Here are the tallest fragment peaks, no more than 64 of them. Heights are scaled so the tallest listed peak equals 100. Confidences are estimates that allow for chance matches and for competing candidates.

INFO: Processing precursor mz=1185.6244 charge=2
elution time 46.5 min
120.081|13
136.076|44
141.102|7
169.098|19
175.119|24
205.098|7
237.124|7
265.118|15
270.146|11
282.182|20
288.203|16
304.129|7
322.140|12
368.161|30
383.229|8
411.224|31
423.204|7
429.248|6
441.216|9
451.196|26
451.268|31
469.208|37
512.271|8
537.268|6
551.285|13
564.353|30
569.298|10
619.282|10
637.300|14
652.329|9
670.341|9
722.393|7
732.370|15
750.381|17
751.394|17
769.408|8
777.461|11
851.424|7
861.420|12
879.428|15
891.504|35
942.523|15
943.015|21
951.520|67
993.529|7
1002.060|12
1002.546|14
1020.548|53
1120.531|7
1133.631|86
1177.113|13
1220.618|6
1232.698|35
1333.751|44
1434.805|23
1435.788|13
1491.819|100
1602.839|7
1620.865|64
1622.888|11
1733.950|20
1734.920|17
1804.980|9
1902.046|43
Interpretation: FGYTPALEGTTVLENNVLYLR - 99%
Formula: C109H168N26O33
Calculated monoisotopic mass: 2369.2267 Da
Precursor mass error: +3.2 ppm
Matched intensity: 89%
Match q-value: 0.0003
Taxon: Cellulophaga lytica
Fragment matches: y1 at 175.119, y2 at 288.203, y3 at 451.268, y4 at 564.353, y6 at 777.461, y7 at 891.504, y8 at 1020.548, y9 at 1133.631, y10 at 1232.698, y11 at 1333.751, y12 at 1434.805, y13 at 1491.819, y14 at 1620.865, y15 at 1733.950, y16 at 1804.980, y17 at 1902.046, y17²⁺ at 951.520, b2 at 205.098, b3 at 368.161, b4 at 469.208, b6 at 637.300, b7 at 750.381, b8 at 879.428, y8-H2O at 1002.546, y14-H2O at 1602.839, y17-H2O²⁺ at 942.523, y17-NH3²⁺ at 943.015, y18-NH3²⁺ at 993.529, b4-H2O at 451.196, b6-H2O at 619.282, b7-H2O at 732.370, b8-H2O at 861.420, b11-H2O at 1120.531, a4 at 441.216, a7 at 722.393, p-NH3²⁺ at 1177.113, int. PA-CO at 141.102, int. PA at 169.098, int. YT-CO at 237.124, int. YT at 265.118, int. TPA at 270.146, int. PAL at 282.182, int. GYT-H2O at 304.129, int. GYT at 322.140, int. TPAL at 383.229, int. PALE at 411.224, int. PALEGT at 569.298, imm F at 120.081, imm Y at 136.076

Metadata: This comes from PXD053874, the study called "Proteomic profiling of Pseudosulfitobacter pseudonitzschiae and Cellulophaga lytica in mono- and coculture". Species in the dataset: Cellulophaga lytica and Pseudosulfitobacter pseudonitzschiae. Experimental condition: material: cells from agar colonies; medium: RMAR agar (1.2% agar). The proteins were cleaved with trypsin. Recorded with HCD fragmentation (instrument: Orbitrap Exploris 480).